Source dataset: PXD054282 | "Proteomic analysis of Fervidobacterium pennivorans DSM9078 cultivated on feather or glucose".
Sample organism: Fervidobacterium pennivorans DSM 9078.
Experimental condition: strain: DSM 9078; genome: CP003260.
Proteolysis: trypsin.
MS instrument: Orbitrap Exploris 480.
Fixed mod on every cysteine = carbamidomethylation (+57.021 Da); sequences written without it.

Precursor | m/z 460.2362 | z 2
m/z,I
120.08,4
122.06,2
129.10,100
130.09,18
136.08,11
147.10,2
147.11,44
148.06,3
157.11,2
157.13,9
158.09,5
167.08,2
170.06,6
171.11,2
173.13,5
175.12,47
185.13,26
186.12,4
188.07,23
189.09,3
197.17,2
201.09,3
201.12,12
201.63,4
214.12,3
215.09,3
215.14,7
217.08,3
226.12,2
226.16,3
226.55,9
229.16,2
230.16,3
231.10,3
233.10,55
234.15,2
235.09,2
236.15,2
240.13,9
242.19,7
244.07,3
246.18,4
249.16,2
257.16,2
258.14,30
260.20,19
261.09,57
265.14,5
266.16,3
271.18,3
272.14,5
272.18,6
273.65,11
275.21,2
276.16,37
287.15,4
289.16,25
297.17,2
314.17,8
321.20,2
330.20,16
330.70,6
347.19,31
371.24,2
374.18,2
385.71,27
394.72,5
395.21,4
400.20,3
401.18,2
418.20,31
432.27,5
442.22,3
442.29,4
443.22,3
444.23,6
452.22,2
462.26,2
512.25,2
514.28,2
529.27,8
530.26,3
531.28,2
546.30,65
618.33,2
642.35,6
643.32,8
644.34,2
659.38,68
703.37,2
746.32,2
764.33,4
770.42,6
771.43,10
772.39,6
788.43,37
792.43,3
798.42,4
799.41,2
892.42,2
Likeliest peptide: MEIKENR [99%]
PTMs: none
Formula: C37H66N12O13S
Calculated mass: 918.4593 Da
Precursor mass error: -1.6 ppm
Explained intensity: 49%
Bonds covered: 6 of 6
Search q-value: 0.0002
Observed mass: 918.458 Da
Stretches of unproven order: none
Annotation: 175.12: y1 +R; 289.16: y2 +N; 418.20: y3 +E; 546.30: y4 +K; 273.65: y4++; 659.38: y5 +I; 330.20: y5++; 788.43: y6 +E; 394.72: y6++; 261.09: b2 +ME; 374.18: b3 +I; 157.11: y1-H2O; 158.09: y1-NH3; 272.14: y2-NH3; 400.20: y3-H2O; 529.27: y4-NH3; 265.14: y4-NH3++; 642.35: y5-NH3; 770.42: y6-H2O; 385.71: y6-H2O++; 233.10: a2; 240.13: int KE-H2O; 242.19: int IK; 258.14: int KE